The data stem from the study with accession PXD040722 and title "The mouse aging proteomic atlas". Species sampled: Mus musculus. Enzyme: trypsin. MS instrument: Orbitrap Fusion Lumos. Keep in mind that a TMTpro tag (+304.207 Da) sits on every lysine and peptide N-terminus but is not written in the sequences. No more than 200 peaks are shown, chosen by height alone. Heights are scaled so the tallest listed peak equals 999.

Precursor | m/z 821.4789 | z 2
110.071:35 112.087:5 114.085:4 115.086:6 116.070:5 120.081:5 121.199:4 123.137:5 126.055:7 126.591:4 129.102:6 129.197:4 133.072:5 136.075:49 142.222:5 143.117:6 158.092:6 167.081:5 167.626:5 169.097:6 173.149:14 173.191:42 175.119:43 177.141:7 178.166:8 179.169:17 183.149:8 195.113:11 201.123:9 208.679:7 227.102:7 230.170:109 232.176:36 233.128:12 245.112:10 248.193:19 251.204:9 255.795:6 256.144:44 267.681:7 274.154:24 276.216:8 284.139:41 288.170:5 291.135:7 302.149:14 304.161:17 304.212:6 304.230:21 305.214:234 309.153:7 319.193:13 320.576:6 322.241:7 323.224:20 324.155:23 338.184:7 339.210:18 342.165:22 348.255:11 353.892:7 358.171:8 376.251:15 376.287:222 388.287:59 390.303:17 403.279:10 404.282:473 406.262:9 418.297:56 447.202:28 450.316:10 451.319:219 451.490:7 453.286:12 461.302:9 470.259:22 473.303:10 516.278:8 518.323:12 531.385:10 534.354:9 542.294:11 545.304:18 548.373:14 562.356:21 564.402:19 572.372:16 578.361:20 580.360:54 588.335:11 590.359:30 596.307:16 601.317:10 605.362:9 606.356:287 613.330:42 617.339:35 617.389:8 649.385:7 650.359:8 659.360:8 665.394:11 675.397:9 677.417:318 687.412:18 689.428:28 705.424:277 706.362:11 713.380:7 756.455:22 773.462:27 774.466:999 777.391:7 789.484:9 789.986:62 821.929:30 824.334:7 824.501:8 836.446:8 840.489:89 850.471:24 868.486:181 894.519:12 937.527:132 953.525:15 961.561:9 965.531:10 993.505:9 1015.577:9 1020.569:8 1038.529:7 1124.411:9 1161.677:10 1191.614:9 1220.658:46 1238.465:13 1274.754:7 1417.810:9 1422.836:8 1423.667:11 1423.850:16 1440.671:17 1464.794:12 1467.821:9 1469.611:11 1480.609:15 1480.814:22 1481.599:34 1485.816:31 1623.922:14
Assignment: VW[+15.9949]VYPPEK, 0.75 / another sequence or form, 0.25
Matched peaks: 136.075 Y immonium; 195.113 internal PP; 227.102 internal PE; 274.154 internal W[+15.9949]V-CO; 302.149 internal W[+15.9949]V; 305.214 cleaved tag; 324.155 internal PPE; 376.287 a1; 404.282 b1; 451.319 y1; 578.361 a2; 580.360 y2; 606.356 b2; 677.417 y3; 687.412 b3-H2O; 705.424 b3; 756.455 y4-H2O; 774.466 y4; 840.489 a4; 850.471 b4-H2O; 868.486 b4; 937.527 y5; 965.531 b5; 1220.658 y7-H2O